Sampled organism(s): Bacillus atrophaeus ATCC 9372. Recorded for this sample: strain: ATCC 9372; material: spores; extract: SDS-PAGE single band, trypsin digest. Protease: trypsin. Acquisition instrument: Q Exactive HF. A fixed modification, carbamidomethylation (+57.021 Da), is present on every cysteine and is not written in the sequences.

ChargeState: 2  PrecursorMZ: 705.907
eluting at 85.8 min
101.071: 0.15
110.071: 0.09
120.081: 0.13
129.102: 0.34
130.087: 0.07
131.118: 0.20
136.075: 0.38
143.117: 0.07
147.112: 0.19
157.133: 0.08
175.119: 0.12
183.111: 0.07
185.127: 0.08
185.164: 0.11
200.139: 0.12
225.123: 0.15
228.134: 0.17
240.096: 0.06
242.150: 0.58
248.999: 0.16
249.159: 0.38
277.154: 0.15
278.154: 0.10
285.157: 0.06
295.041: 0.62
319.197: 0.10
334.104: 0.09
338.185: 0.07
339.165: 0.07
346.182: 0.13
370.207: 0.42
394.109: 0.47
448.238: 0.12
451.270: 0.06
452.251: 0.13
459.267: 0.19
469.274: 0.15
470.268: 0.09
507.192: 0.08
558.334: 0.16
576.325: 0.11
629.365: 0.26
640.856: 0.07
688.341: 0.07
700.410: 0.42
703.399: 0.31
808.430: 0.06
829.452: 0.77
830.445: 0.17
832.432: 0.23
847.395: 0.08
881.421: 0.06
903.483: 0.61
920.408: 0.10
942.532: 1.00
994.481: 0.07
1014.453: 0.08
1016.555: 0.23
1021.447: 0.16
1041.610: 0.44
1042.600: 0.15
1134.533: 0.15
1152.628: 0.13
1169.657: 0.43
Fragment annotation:
- imm(Q), 101.071
- y1, 175.119
- int QV-CO, 200.139
- b2-NH3, 225.123
- int QV, 228.134
- b2, 242.150
- int LNG, 285.157
- y3, 346.182
- b3, 370.207
- b4-H2O, 451.270
- b4-NH3, 452.251
- y4, 459.267
- b4, 469.274
- y5, 558.334
- y11-H2O++, 576.325
- y6, 629.365
- y12-NH3++, 640.856
- y7, 700.410
- y8, 829.452
- y9, 942.532
- y10, 1041.610
- y11-NH3, 1152.628
- y11, 1169.657
Top hit: LQQVIEAAVLNGR, 0.99
Chemical formula: C61H107N19O19
Calculated mass: 1409.7991 Da
Explained intensity: 47%
Bonds covered: 10 of 12
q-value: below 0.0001
From protein: Ribonuclease J (rnj, A0ABM5LVU7)
Protein positions: 238-250
Organism: Bacillus atrophaeus
Stretches of unproven order: L1-Q2, N11-G12